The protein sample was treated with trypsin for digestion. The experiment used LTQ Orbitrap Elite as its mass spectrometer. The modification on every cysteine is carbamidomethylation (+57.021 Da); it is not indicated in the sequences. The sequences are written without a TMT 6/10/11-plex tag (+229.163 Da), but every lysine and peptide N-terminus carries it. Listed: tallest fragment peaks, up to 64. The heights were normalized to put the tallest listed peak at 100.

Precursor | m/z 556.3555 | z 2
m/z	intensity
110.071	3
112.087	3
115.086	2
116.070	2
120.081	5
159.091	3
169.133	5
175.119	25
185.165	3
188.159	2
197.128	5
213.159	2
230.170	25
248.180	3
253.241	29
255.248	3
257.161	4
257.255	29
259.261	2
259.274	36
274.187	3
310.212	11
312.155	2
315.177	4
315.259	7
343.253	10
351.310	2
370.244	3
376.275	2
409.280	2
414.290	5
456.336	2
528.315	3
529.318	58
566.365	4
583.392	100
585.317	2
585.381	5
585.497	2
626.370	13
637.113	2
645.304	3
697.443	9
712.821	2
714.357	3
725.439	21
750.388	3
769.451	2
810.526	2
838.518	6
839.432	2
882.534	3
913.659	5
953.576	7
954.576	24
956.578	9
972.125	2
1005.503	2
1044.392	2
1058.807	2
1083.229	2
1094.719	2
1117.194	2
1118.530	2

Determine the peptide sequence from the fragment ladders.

The precursor ion at m/z 556.3555 carries charge 2+, so its neutral mass is 1110.696 Da.

From the C-terminus, the y series, with water plus one proton (19.018) as its origin:
y1 175.119: +156.101 = R
y2 274.187: +99.068 = V
y 583.392: +309.205 = a gap, left open
y 769.451: +186.059 = possibly A + D, or E + G
From the last y ion to the intact peptide (MH+): 342.25 = L/I with the terminal +229.16

b-ion ladder, read starting at the N-terminus, from a single proton (1.007):
b1 343.253: +342.246 = L/I with the terminal +229.16
b2 414.290: +71.037 = A
b3 529.318: +115.028 = D
b4 626.370: +97.052 = P
b5 725.439: +99.069 = V
b6 838.518: +113.079 = L/I
From the final b ion to the whole peptide (MH+ minus water): 255.18 = possibly R + V

For the matched peptide, LADPVLVR, the calculated mass is 1110.696 Da. The mass differences alone cannot distinguish L from I.

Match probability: 99%
Peak identities: 112.09 [imm(R-17)]; 169.13 [int(PV-28)]; 175.12 [y1]; 185.17 [int(VL-28)]; 197.13 [int(PV)]; 213.16 [int(VL)]; 230.17 [intact tag]; 257.16 [y2-17]; 274.19 [y2]; 310.21 [int(PVL)]; 312.16 [int(DPV)]; 315.26 [a1]; 343.25 [b1]; 370.24 [y3-17]; 409.28 [int(PVLV)]; 414.29 [b2]; 529.32 [b3]; 566.37 [y5-17]; 583.39 [y5]; 626.37 [b4]; 697.44 [a5]; 725.44 [b5]; 769.45 [y7]; 810.53 [a6]; 838.52 [b6]